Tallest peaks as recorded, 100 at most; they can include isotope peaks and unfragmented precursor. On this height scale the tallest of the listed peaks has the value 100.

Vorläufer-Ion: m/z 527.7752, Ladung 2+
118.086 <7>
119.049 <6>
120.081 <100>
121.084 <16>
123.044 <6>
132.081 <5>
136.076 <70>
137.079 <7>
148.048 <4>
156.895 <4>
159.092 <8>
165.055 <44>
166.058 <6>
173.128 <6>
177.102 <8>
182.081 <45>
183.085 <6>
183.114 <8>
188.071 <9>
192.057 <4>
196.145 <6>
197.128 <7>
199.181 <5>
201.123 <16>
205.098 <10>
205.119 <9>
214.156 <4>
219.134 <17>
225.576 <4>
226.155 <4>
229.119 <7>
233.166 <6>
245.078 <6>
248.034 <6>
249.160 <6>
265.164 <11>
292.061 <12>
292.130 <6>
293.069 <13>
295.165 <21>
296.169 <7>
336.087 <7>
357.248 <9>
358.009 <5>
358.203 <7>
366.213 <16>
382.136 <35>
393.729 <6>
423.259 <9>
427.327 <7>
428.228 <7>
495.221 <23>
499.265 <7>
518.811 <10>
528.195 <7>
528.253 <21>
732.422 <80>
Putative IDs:
  DEHILEVTV (confidence 90%)
PTMs: none
Monoisotopic mass: 1053.5342 Da
Matched intensity: 13%
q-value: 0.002
Neutral mass: 1053.536 Da
Residues whose order the peaks leave open: D1-E2, L5-V7
Fragment ions: {"118.086": "y1", "201.123": "y2-H2O", "219.134": "y2", "245.078": "b2", "382.136": "b3", "495.221": "b4"}

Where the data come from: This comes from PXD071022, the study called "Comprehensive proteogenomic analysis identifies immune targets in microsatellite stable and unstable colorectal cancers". The sample material stems from Homo sapiens. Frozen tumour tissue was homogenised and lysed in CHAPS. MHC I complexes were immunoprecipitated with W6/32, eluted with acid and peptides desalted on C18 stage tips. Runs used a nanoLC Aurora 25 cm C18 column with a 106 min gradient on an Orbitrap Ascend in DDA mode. Recorded for this sample: material: primary tumor tissue (large intestine); clinical group: colorectal adenocarcinoma; extract: HLA class I peptides (W6/32 immunoprecipitation). These peptides were analyzed without prior protease digestion. Instrument for these spectra: Orbitrap Ascend.